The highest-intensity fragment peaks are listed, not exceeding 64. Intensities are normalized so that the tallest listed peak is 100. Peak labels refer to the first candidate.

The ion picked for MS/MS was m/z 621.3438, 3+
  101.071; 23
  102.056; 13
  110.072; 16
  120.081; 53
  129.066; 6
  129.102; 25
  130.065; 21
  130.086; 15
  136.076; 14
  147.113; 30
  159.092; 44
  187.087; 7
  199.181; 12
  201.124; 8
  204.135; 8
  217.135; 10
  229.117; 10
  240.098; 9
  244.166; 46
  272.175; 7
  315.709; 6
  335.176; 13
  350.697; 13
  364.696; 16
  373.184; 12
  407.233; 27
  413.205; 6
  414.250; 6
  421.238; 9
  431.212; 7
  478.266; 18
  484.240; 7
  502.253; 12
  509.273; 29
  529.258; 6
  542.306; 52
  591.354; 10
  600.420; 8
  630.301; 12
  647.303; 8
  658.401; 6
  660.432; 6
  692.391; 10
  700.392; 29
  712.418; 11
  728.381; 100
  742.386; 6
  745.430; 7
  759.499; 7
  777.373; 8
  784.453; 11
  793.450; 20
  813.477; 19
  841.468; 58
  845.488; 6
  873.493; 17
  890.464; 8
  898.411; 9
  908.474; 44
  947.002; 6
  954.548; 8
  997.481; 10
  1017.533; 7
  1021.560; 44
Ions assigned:
y1 147.113
y2 244.166
y3 407.233
y4 478.266
y5 591.354
y6 692.391
y7 793.450
y8 908.474
y9 1021.560
b4 414.250
b5 542.306
b6 728.381
b6^2 364.696
b7 841.468
b7^2 421.238
b8 954.548
y1-H2O 129.102
y1-NH3 130.086
y8-H2O 890.464
a6 700.392
a7 813.477
int. ID-CO 201.124
int. ID 229.117
int. IDTT 431.212
imm Q 101.071
imm Y 136.076
imm W 159.092
Potential peptides:
  SRGLQWIIDTTIAYPK | 0.99
Calculated mass: 1861.0098 Da; Explained intensity: 63%; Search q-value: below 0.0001; From protein: Acyl-CoA:lysophosphatidylglycerol acyltransferase 1 (Lpgat1, Q91YX5)

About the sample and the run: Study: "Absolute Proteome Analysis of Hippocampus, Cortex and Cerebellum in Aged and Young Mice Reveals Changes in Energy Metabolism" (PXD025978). The sample derives from Mus musculus. Conditions of this sample: strain: C57BL/10J; extract: SDS lysate, MED FASP LysC and trypsin digest. Cleavage enzyme: trypsin. MS2 spectra: HCD, acquired on Q Exactive HF.